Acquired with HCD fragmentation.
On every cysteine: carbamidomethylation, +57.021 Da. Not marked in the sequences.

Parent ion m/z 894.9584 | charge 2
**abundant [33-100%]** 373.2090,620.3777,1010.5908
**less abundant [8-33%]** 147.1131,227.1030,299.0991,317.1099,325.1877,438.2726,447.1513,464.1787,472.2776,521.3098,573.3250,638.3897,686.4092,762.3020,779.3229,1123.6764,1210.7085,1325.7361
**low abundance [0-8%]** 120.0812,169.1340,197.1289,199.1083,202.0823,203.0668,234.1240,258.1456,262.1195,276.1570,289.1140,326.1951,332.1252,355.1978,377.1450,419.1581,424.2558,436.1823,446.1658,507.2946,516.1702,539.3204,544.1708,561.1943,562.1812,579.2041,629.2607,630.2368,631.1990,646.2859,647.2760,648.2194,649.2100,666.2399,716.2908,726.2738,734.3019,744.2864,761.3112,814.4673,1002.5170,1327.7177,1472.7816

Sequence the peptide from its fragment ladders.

Since the precursor at m/z 894.9584 has charge 2+, its neutral mass is 1787.902 Da.

The y ions, taken from the C-terminus, build up from water plus a proton (19.018):
y1 147.1131: +128.0953 = K
y2 276.1570: +129.0439 = E
y3 373.2090: +97.0520 = P
y4 472.2776: +99.0686 = V
y5 573.3250: +101.0474 = T
y6 686.4092: +113.0842 = L/I
y7 814.4673: +128.0581 = Q
y9 1010.5908: +196.1235 = a gap that may be P + V (this step gives no order)
y10 1123.6764: +113.0856 = L/I
y11 1210.7085: +87.0321 = S
y12 1325.7361: +115.0276 = D
From the last y ion to the intact peptide (MH+): 463.17 = a gap that this step does not resolve

b series, read from the N-terminus, beginning at a proton (1.007):
b2 203.0668: +202.0595 = a gap that may be A + M, or D + S (this step gives no order)
b3 317.1099: +114.0431 = N
b4 464.1787: +147.0688 = F
b5 579.2041: +115.0254 = D
b6 666.2399: +87.0358 = S
b7 779.3229: +113.0830 = L/I

So far the sequence reads {202.0595}NFDSL{196.1235}QLTVPEK, with masses in place of the unread parts. Read L as L or I.

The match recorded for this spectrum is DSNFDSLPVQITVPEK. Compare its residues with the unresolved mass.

- DS: calculated 202.059, observed 202.0595
- PV: calculated 196.121, observed 196.1235
Its calculated mass is 1787.894 Da, and the precursor gives 1787.902.

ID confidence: secure
Annotation: 120.0812 F immonium; 147.1131 y1; 169.1340 internal-PV-CO; 197.1289 internal-PV; 199.1083 internal-PE-CO; 202.0823 internal-SN; 203.0668 b2; 227.1030 internal-PE; 234.1240 internal-NF-CO; 258.1456 y2-H2O; 262.1195 internal-NF; 276.1570 y2; 289.1140 a3; 299.0991 b3-H2O; 317.1099 b3; 325.1877 internal-PVQ; 355.1978 y3-H2O; 373.2090 y3; 377.1450 internal-NFD; 436.1823 a4; 438.2726 internal-LPVQ; 446.1658 b4-H2O; 447.1513 b4-NH3; 464.1787 b4; 472.2776 y4; 539.3204 internal-PVQIT; 561.1943 b5-H2O; 562.1812 b5-NH3; 573.3250 y5; 579.2041 b5; 638.3897 internal-PVQITV; 649.2100 b6-NH3; 666.2399 b6; 686.4092 y6; 761.3112 b7-H2O; 762.3020 b7-NH3; 779.3229 b7; 814.4673 y7; 1010.5908 y9; 1123.6764 y10; 1210.7085 y11; 1325.7361 y12